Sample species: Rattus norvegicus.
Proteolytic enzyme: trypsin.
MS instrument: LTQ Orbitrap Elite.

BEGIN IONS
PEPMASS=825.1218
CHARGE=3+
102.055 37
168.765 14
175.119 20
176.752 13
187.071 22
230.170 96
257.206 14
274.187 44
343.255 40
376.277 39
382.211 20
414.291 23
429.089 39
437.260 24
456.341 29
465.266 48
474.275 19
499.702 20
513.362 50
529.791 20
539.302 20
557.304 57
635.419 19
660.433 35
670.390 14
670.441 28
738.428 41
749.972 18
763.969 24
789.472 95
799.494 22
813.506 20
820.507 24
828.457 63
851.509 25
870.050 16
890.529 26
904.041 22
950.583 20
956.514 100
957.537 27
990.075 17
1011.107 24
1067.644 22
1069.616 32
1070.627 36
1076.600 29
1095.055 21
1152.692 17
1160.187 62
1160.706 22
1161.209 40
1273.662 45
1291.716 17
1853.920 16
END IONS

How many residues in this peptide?
The peptide has 23 residues.

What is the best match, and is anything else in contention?
[+229.1629]-AIVFETGEAGSILGAGTLPGEVR [98%]

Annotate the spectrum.
175.119 [y1], 274.187 [y2], 557.304 [y5], 670.390 [y6], 828.457 [y8], 956.514 [y10], 1069.616 [y11], 414.291 [b2], 513.362 [b3], 660.433 [b4], 789.472 [b5], 890.529 [b6], 1076.600 [b8], 539.302 [y5-H2O], 1273.662 [b11-H2O], 102.055 [immonium E], 230.170 [tag ion], 1070.627 [y11 M+1]

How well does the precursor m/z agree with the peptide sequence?
Theoretical m/z = 825.1215, thus error = +0.4 ppm.

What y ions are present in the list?
y1, y2, y5, y6, y8, y10 and y11.